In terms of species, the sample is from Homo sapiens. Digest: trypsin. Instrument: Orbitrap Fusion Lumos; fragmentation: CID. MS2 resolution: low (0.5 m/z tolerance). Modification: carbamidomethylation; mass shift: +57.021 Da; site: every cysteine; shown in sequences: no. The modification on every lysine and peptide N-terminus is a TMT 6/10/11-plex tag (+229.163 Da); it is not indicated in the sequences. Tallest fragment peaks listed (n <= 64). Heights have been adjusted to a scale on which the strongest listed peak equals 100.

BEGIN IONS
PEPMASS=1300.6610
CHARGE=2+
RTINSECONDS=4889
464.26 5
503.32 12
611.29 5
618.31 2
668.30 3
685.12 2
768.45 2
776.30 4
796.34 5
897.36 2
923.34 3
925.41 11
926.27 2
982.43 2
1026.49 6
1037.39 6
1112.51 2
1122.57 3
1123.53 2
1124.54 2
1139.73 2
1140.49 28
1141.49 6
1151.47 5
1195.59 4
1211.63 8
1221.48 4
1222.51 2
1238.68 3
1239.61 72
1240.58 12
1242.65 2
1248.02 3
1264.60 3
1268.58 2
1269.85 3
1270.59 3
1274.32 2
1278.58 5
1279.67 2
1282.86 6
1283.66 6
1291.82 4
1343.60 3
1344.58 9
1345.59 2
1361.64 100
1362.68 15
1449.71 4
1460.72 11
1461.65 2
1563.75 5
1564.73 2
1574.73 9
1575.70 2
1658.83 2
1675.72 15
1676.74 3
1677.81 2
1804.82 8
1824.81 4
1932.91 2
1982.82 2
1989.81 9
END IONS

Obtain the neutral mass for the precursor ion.
2599.307 Da, calculated as (m/z − 1.00728) × 2.

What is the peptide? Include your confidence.
YAFGQETNVPLNNFSADQVTR (almost certain, 99%)

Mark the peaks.
* 464.26 = b2
* 503.32 = y4
* 611.29 = b3
* 618.31 = y5
* 668.30 = b4
* 776.30 = y7
* 796.34 = b5
* 923.34 = y8
* 925.41 = b6
* 926.27 = b6 isotope
* 1026.49 = b7
* 1037.39 = y9
* 1112.51 = a8
* 1122.57 = b8-H2O
* 1140.49 = b8
* 1141.49 = b8 isotope
* 1151.47 = y10
* 1211.63 = a9
* 1221.48 = b9-H2O
* 1239.61 = b9
* 1240.58 = b9 isotope
* 1264.60 = y11
* 1291.82 = precursor-H2O++
* 1343.60 = y12-H2O
* 1344.58 = y12-NH3
* 1345.59 = y12-NH3 isotope
* 1361.64 = y12
* 1362.68 = y12 isotope
* 1449.71 = b11
* 1460.72 = y13
* 1461.65 = y13 isotope
* 1563.75 = b12
* 1564.73 = b12 isotope
* 1574.73 = y14
* 1575.70 = y14 isotope
* 1658.83 = y15-NH3
* 1675.72 = y15
* 1676.74 = y15 isotope
* 1677.81 = b13
* 1804.82 = y16
* 1824.81 = b14
* 1932.91 = y17
* 1989.81 = y18

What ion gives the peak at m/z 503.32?
m/z 503.32 is labelled y4, which refers to the last 4 residues (QVTR), charge 1+.